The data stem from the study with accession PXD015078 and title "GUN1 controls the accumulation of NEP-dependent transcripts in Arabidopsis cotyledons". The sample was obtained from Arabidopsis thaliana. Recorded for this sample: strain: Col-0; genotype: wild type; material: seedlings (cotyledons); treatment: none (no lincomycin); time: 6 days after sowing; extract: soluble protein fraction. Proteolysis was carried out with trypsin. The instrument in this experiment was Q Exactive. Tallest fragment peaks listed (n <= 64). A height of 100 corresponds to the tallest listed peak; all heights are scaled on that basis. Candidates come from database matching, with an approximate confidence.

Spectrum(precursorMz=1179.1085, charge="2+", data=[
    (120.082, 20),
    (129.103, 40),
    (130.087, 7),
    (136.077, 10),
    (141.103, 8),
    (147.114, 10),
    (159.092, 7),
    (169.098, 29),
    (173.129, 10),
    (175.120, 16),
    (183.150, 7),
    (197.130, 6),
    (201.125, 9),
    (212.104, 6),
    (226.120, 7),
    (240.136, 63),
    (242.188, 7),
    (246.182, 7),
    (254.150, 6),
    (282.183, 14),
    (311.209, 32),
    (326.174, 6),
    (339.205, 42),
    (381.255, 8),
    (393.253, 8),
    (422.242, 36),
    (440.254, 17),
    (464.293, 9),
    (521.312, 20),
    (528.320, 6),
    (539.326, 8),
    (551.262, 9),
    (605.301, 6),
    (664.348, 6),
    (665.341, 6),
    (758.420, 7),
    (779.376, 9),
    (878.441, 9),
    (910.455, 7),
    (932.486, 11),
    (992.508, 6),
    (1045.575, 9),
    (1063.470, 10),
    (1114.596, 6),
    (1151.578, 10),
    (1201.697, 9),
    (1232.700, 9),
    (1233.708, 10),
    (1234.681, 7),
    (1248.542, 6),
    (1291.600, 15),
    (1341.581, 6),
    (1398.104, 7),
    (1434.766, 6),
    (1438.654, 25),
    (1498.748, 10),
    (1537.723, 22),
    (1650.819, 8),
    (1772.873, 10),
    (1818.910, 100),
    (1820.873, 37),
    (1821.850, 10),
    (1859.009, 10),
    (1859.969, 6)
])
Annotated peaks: 1818.910 [y17]; 240.136 [PAA internal]; 339.205 [VPAA internal]; 422.242 [b5-18]; 1438.654 [y13]; 1537.723 [y14]; 120.082 [imm F]; 521.312 [b6-18]; 440.254 [b5]; 175.120 [y1]; 1291.600 [y12]; 282.183 [PAI internal]; 1063.470 [y10]; 173.129 [a2]; 201.125 [b2]; 539.326 [b6]; 381.255 [VPAI internal]; 1650.819 [y15]; 605.301 [y5]; 528.320 [PAIVF internal]
Peptide call: TVPAAVPAIVFLS[+27.9949]GGQSEEEATR
Reliability: 0.35
Observed mass: 2356.202 Da